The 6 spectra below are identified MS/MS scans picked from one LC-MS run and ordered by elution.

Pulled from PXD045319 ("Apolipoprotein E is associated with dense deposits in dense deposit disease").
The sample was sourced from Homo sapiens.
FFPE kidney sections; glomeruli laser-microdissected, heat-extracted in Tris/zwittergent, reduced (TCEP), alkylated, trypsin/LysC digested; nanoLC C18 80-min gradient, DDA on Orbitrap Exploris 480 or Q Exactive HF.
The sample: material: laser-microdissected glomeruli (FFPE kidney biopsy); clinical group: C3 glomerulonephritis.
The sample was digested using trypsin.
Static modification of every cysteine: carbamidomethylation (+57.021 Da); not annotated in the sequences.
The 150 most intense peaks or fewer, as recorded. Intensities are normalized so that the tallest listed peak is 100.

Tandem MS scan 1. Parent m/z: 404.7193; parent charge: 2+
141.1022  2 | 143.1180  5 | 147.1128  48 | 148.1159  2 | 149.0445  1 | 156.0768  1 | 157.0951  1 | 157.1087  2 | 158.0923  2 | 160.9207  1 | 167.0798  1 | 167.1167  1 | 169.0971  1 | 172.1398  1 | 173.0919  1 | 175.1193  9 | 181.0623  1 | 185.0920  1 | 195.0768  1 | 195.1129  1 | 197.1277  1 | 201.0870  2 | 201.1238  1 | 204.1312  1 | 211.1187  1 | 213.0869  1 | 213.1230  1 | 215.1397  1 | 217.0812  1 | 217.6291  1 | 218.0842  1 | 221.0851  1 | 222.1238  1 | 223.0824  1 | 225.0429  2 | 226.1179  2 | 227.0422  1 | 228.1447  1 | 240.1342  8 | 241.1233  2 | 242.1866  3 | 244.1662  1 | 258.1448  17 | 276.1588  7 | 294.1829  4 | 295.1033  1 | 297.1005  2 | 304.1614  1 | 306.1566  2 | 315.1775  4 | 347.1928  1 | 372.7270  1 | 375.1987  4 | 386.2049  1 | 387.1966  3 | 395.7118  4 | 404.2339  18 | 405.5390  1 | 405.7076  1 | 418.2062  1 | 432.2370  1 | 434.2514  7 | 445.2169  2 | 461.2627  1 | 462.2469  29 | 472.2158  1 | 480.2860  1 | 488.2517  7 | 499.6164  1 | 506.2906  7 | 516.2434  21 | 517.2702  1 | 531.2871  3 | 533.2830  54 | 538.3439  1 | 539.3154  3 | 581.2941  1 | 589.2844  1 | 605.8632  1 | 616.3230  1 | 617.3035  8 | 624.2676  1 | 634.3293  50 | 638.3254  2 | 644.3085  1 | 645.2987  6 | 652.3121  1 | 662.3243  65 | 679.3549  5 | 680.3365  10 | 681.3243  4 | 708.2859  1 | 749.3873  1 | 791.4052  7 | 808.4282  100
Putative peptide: RASFAEK (99%)
Calculated mass: 807.4239 Da; Explained intensity: 69%; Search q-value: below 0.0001; Taxon: Homo sapiens; Precursor neutral mass: 807.424 Da
Ion assignments: 147.1128 -> y1, 276.1588 -> y2, 347.1928 -> y3, 581.2941 -> y5, 228.1447 -> b2, 315.1775 -> b3, 462.2469 -> b4, 533.2830 -> b5, 662.3243 -> b6, 258.1448 -> y2-H2O, 211.1187 -> b2-NH3, 445.2169 -> b4-NH3, 644.3085 -> b6-H2O, 645.2987 -> b6-NH3, 434.2514 -> a4, 634.3293 -> a6, 395.7118 -> precursor-H2O^2, 808.4282 -> precursor, 173.0919 -> internal AE-CO, 201.0870 -> internal AE, 148.1159 -> y1 iso1

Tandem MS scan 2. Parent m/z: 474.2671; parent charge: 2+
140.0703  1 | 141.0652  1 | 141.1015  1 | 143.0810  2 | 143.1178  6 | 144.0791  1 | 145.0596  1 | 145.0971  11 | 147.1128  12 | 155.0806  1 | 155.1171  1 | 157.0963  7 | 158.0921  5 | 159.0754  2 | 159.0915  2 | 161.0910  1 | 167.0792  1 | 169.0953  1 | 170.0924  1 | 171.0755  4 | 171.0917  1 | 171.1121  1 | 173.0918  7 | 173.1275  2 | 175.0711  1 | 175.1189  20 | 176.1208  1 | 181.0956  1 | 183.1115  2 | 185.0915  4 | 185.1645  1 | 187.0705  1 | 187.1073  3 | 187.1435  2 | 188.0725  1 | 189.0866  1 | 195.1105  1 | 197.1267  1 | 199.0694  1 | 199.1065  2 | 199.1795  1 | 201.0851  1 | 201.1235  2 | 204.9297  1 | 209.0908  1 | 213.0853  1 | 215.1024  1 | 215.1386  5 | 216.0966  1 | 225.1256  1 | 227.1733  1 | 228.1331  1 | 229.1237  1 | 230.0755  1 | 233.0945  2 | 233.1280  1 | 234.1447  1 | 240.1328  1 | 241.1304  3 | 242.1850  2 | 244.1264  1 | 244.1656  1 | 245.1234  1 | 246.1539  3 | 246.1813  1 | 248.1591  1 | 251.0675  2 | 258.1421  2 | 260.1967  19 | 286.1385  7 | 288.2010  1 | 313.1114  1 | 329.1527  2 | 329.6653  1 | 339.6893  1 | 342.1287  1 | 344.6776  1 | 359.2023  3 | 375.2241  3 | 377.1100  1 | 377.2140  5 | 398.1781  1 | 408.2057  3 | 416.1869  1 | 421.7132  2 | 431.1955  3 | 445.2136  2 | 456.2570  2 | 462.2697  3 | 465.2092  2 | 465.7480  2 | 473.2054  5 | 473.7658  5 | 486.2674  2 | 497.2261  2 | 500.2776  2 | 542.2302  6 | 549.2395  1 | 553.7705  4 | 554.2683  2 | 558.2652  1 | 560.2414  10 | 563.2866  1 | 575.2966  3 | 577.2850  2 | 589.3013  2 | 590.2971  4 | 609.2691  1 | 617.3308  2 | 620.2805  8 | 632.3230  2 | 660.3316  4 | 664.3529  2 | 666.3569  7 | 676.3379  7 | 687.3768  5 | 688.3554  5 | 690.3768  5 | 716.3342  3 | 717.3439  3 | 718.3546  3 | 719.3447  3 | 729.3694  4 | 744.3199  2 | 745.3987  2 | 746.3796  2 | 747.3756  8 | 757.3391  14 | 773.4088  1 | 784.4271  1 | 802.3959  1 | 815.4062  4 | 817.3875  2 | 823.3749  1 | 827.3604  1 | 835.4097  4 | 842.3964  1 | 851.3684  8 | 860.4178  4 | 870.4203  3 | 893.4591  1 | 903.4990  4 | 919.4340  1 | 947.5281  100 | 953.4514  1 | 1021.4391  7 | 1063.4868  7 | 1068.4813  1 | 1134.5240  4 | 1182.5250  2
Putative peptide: TRLDSSIR (90%)
Calculated mass: 946.5196 Da; Explained intensity: 29%; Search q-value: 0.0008; Taxon: Homo sapiens; Precursor neutral mass: 946.520 Da
Ion assignments: 175.1189 -> y1, 288.2010 -> y2, 462.2697 -> y4, 577.2850 -> y5, 690.3768 -> y6, 486.2674 -> b4, 660.3316 -> b6, 773.4088 -> b7, 158.0921 -> y1-NH3, 241.1304 -> b2-NH3, 465.7480 -> precursor-NH3^2, 947.5281 -> precursor, 176.1208 -> y1 iso1

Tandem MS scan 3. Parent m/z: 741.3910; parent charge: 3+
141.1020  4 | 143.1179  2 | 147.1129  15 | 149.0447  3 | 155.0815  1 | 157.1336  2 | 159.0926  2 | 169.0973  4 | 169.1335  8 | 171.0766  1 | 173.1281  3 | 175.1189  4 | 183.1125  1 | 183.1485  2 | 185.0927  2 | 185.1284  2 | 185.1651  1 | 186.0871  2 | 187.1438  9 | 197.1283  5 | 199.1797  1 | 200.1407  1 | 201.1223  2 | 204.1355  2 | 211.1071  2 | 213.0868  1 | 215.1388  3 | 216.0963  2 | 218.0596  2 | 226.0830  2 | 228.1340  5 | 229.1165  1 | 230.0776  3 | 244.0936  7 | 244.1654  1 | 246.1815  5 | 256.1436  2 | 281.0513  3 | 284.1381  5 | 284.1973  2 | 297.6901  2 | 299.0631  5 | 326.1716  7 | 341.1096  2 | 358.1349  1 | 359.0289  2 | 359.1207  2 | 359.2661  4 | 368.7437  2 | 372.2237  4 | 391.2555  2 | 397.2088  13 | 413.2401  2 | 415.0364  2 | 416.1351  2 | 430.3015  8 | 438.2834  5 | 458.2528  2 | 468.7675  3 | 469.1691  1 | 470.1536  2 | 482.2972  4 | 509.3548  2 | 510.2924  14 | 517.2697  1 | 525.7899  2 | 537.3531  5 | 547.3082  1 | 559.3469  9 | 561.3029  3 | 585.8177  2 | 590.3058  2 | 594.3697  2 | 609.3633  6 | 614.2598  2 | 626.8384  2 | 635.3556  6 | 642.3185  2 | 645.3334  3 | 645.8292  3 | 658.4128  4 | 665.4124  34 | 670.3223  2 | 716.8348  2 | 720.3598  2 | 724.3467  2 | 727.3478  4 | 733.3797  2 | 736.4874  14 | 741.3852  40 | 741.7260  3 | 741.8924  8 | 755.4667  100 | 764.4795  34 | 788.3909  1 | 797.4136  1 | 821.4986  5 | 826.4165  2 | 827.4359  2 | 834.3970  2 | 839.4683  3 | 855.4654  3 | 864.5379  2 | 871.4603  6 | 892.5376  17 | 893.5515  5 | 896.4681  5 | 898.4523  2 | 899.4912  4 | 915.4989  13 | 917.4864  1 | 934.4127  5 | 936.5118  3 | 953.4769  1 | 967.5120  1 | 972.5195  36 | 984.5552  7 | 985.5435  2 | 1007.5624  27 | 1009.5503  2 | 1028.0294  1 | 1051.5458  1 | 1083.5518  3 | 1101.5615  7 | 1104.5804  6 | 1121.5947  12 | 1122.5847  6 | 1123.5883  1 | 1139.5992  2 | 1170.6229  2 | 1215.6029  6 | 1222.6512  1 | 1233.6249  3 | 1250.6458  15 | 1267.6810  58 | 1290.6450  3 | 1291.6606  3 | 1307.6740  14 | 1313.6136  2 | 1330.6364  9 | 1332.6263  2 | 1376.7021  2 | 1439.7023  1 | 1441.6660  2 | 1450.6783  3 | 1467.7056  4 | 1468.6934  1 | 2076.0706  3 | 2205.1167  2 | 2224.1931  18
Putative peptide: APLRVQVQDNEGCPVEALVK (99%)
Calculated mass: 2221.1525 Da; Explained intensity: 61%; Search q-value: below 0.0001; Taxon: Homo sapiens; Precursor neutral mass: 2221.151 Da
Ion assignments: 147.1129 -> y1, 246.1815 -> y2, 359.2661 -> y3, 430.3015 -> y4, 559.3469 -> y5, 658.4128 -> y6, 755.4667 -> y7, 915.4989 -> y8, 458.2528 -> y8^2, 972.5195 -> y9, 1101.5615 -> y10, 1215.6029 -> y11, 1330.6364 -> y12, 169.0973 -> b2, 438.2834 -> b4, 537.3531 -> b5, 665.4124 -> b6, 764.4795 -> b7, 892.5376 -> b8, 1007.5624 -> b9, 561.3029 -> b10^2, 1250.6458 -> b11, 1307.6740 -> b12, 1467.7056 -> b13, 2076.0706 -> b19, 1083.5518 -> y10-H2O, 1313.6136 -> y12-NH3, 1441.6660 -> y13-NH3, 1104.5804 -> b10-NH3, 1233.6249 -> b11-NH3, 1290.6450 -> b12-NH3, 645.3334 -> b12-H2O^2, 1450.6783 -> b13-NH3, 141.1020 -> a2, 509.3548 -> a5, 736.4874 -> a7, 864.5379 -> a8, 1222.6512 -> a11, 1439.7023 -> a13, 157.1336 -> internal AL-CO, 169.1335 -> internal PV-CO, 185.1284 -> internal AL, 197.1283 -> internal PV, 200.1407 -> internal VQ-CO, 201.1223 -> internal VE-CO, 211.1071 -> internal VE-H2O, 216.0963 -> internal QD-CO, 218.0596 -> internal GC, 228.1340 -> internal VQ, 229.1165 -> internal VE, 230.0776 -> internal DN, 244.0936 -> internal QD, 284.1973 -> internal ALV, 326.1716 -> internal PVE, 341.1096 -> internal DNE-H2O, 358.1349 -> internal QDN, 359.1207 -> internal DNE, 397.2088 -> internal PVEA, 413.2401 -> internal VEAL, 510.2924 -> internal PVEAL, 594.3697 -> internal PLRVQ, 609.3633 -> internal PVEALV, 645.8292 -> b12-H2O^2 iso1
Probable second peptide in the scan: TIPWLEDRVPQK (2+, m/z 741.41): 215.1388 -> b2, 372.2237 -> y3, 871.4603 -> y7, 984.5552 -> y8, 1170.6229 -> y9, 1267.6810 -> y10

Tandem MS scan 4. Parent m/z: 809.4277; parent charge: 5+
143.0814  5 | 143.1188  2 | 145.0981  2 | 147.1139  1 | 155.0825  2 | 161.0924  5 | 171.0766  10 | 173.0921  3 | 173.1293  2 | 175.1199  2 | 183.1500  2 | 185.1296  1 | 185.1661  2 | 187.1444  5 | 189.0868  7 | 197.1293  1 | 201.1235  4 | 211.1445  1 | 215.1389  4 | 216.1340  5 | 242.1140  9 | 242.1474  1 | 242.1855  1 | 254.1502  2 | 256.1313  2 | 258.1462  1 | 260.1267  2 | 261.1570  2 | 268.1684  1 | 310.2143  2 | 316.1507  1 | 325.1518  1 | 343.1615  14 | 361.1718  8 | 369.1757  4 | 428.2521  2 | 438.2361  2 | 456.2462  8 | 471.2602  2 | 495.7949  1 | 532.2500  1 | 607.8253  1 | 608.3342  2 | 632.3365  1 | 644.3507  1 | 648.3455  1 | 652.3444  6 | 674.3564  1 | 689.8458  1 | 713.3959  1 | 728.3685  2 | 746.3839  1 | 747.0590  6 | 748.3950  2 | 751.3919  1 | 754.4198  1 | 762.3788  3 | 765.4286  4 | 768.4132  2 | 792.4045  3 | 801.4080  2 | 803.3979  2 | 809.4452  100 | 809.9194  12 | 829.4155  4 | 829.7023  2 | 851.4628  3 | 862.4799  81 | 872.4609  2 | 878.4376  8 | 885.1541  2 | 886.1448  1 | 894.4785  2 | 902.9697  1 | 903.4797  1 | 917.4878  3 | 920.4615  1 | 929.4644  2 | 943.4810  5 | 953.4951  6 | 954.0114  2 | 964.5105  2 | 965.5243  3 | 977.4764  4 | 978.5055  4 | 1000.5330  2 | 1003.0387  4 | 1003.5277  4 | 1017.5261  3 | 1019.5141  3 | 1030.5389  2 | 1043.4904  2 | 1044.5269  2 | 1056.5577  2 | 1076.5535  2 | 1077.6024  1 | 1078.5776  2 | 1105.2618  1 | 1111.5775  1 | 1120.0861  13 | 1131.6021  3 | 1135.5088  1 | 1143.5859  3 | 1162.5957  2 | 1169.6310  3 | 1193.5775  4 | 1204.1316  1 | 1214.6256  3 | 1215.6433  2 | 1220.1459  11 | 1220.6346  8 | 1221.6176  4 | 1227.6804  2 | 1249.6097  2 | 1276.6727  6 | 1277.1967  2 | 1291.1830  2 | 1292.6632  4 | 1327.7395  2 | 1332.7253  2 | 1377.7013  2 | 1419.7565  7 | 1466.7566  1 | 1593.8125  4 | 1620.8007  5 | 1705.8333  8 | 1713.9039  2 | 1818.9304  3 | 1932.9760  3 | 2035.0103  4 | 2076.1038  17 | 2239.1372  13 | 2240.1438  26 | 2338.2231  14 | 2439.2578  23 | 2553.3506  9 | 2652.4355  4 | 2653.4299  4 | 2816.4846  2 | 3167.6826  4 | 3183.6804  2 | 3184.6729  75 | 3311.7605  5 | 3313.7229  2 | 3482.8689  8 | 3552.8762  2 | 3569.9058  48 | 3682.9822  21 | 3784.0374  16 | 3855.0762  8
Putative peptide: STATISGLKPGVDYTITVYAVTGRGDSPASSKPISINYR (99%)
Calculated mass: 4042.1011 Da; Explained intensity: 62%; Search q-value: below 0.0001; Taxon: Homo sapiens; Precursor neutral mass: 4042.102 Da
Ion assignments: 175.1199 -> y1, 652.3444 -> y5, 765.4286 -> y6, 862.4799 -> y7, 495.7949 -> y8^2, 1077.6024 -> y9, 1332.7253 -> y12, 1419.7565 -> y13, 902.9697 -> y17^2, 953.4951 -> y18^2, 1003.0387 -> y19^2, 2076.1038 -> y20, 2239.1372 -> y21, 747.0590 -> y21^3, 2338.2231 -> y22, 1169.6310 -> y22^2, 2439.2578 -> y23, 1220.1459 -> y23^2, 1276.6727 -> y24^2, 851.4628 -> y24^3, 885.1541 -> y25^3, 2816.4846 -> y26, 3184.6729 -> y30, 3482.8689 -> y33, 3569.9058 -> y34, 3682.9822 -> y35, 3784.0374 -> y36, 3855.0762 -> y37, 189.0868 -> b2, 260.1267 -> b3, 361.1718 -> b4, 1227.6804 -> b13, 746.3839 -> b15^2, 1120.0861 -> b22^2, 748.3950 -> y6-NH3, 3167.6826 -> y30-NH3, 3552.8762 -> y34-NH3, 171.0766 -> b2-H2O, 242.1140 -> b3-H2O, 343.1615 -> b4-H2O, 456.2462 -> b5-H2O, 713.3959 -> b8-H2O, 894.4785 -> b18-NH3^2, 1111.5775 -> b22-NH3^2, 161.0924 -> a2, 145.0981 -> internal TA-CO, 155.0825 -> internal PG, 173.0921 -> internal TA, 173.1293 -> internal IS-CO, 183.1500 -> internal PI-CO, 187.1444 -> internal TI-CO, 197.1293 -> internal TI-H2O, 201.1235 -> internal IS, 211.1445 -> internal PI, 215.1389 -> internal TI, 216.1340 -> internal SK, 254.1502 -> internal PGV, 256.1313 -> internal SPA, 258.1462 -> internal ISG, 428.2521 -> internal ISIN, 471.2602 -> internal PASSK, 2240.1438 -> y21 iso1

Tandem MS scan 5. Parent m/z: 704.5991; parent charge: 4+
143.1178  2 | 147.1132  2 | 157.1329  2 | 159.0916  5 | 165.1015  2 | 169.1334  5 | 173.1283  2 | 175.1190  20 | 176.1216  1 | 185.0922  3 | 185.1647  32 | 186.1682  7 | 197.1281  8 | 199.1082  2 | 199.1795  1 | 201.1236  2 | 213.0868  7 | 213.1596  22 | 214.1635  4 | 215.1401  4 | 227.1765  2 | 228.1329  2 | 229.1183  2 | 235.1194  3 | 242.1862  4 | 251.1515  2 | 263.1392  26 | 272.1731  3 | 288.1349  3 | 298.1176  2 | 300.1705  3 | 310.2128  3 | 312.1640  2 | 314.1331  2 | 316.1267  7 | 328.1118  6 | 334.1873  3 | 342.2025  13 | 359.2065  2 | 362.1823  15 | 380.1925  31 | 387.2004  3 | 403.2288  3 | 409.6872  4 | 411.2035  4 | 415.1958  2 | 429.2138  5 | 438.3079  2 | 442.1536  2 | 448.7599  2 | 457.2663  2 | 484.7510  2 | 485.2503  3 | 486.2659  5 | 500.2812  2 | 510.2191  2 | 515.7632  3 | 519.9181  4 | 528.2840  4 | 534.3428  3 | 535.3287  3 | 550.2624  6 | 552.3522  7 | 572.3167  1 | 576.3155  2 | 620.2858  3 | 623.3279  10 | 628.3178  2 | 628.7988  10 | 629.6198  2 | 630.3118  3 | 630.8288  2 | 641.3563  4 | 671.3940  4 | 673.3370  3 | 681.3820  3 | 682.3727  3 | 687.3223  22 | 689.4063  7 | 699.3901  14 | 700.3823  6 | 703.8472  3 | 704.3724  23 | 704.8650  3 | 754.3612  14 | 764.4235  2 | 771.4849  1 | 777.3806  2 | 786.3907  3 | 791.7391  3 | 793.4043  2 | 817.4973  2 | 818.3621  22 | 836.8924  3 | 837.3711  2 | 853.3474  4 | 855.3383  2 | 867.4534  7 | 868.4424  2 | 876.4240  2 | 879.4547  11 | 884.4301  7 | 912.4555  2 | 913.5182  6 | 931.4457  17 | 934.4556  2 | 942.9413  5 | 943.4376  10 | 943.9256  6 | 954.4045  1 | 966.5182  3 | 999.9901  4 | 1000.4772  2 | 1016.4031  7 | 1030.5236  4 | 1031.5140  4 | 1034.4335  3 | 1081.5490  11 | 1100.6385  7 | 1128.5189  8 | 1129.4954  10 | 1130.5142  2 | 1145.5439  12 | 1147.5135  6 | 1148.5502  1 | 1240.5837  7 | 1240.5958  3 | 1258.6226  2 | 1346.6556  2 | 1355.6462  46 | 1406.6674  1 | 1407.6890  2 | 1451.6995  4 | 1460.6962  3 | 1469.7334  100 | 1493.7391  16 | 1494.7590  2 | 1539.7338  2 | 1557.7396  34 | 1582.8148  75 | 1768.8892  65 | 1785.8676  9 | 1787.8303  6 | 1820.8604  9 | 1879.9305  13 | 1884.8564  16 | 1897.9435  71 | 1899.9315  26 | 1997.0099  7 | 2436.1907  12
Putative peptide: ELHPVLKNPDDPDTVDVIMHM[Oxidation]LDR (99%)
Calculated mass: 2814.3681 Da; Explained intensity: 33%; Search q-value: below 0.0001; Taxon: Homo sapiens; Precursor neutral mass: 2814.367 Da
Ion assignments: 175.1190 -> y1, 403.2288 -> y3, 550.2624 -> y4, 687.3223 -> y5, 818.3621 -> y6, 409.6872 -> y6^2, 931.4457 -> y7, 1030.5236 -> y8, 515.7632 -> y8^2, 1145.5439 -> y9, 673.3370 -> y11^2, 1460.6962 -> y12, 1557.7396 -> y13, 519.9181 -> y13^3, 836.8924 -> y14^2, 1787.8303 -> y15, 1884.8564 -> y16, 942.9413 -> y16^2, 2436.1907 -> y21, 380.1925 -> b3, 576.3155 -> b5, 689.4063 -> b6, 817.4973 -> b7, 572.3167 -> b10^2, 1258.6226 -> b11, 786.3907 -> b14^2, 1785.8676 -> b16, 486.2659 -> y4-CH4SO, 623.3279 -> y5-CH4SO, 867.4534 -> y7-CH4SO, 966.5182 -> y8-CH4SO, 1081.5490 -> y9-CH4SO, 1128.5189 -> y9-NH3, 1493.7391 -> y13-CH4SO, 1539.7338 -> y13-H2O, 1820.8604 -> y16-CH4SO, 362.1823 -> b3-H2O, 671.3940 -> b6-H2O, 913.5182 -> b8-H2O, 457.2663 -> b8-H2O^2, 777.3806 -> b14-H2O^2, 884.4301 -> b16-H2O^2, 934.4556 -> b17-NH3^2, 215.1401 -> a2, 310.2128 -> internal PVL, 314.1331 -> internal PDT, 328.1118 -> internal PDD, 334.1873 -> internal HPV, 438.3079 -> internal PVLK, 442.1536 -> internal NPDD, 552.3522 -> internal PVLKN, 176.1216 -> y1 iso1, 943.4376 -> y16^2 iso1
Probable second peptide in the scan: LVEWIIVQCGPDVGRPDR (3+, m/z 703.70): 213.1596 -> b2, 342.2025 -> b3, 387.2004 -> y3, 528.2840 -> b4, 699.3901 -> y6, 1355.6462 -> y12

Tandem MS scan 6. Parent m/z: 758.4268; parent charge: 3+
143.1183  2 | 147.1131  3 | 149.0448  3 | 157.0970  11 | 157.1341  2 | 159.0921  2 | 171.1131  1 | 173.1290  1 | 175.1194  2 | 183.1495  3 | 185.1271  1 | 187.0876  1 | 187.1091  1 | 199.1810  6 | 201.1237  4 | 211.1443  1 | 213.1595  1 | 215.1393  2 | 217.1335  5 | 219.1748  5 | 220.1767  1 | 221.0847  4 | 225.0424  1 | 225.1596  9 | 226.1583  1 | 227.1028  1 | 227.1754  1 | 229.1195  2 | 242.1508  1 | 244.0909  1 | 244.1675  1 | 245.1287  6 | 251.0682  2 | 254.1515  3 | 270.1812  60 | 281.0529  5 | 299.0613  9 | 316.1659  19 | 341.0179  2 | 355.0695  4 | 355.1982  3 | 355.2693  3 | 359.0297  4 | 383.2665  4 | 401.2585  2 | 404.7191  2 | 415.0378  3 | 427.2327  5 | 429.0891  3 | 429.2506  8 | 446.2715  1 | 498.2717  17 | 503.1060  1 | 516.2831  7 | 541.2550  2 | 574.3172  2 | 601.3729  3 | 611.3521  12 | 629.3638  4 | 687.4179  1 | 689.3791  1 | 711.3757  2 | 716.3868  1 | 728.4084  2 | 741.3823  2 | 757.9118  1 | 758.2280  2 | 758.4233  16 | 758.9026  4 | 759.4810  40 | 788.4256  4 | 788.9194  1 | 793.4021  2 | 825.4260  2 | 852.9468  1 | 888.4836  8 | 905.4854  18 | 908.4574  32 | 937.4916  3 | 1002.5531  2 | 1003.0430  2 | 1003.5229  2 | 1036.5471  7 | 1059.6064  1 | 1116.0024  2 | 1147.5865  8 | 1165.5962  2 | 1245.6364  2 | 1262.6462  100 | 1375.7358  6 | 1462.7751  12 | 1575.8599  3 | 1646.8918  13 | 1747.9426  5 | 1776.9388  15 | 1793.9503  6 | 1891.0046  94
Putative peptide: GVLIPFALSLPEKPPRGEQGAP (99%)
Calculated mass: 2272.2580 Da; Explained intensity: 70%; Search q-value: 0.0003; Taxon: Homo sapiens; Precursor neutral mass: 2272.259 Da
Ion assignments: 187.1091 -> y2, 908.4574 -> y9, 1036.5471 -> y10, 1165.5962 -> y11, 1262.6462 -> y12, 1375.7358 -> y13, 1462.7751 -> y14, 1575.8599 -> y15, 788.4256 -> y15^2, 1646.8918 -> y16, 1793.9503 -> y17, 1891.0046 -> y18, 1002.5531 -> y19^2, 157.0970 -> b2, 270.1812 -> b3, 383.2665 -> b4, 793.4021 -> y8-H2O, 1147.5865 -> y11-H2O, 1245.6364 -> y12-NH3, 1776.9388 -> y17-NH3, 888.4836 -> y17-H2O^2, 937.4916 -> y18-NH3^2, 355.2693 -> a4, 758.4233 -> precursor^3, 157.1341 -> internal AL-CO, 173.1290 -> internal LS-CO, 183.1495 -> internal IP-CO, 185.1271 -> internal AL, 199.1810 -> internal LI-CO, 201.1237 -> internal LS, 211.1443 -> internal IP, 213.1595 -> internal VL, 217.1335 -> internal PF-CO, 227.1028 -> internal PE, 227.1754 -> internal LI, 245.1287 -> internal PF, 316.1659 -> internal PFA, 355.1982 -> internal PEK, 429.2506 -> internal IPFA, 516.2831 -> internal PFALS, 629.3638 -> internal PFALSL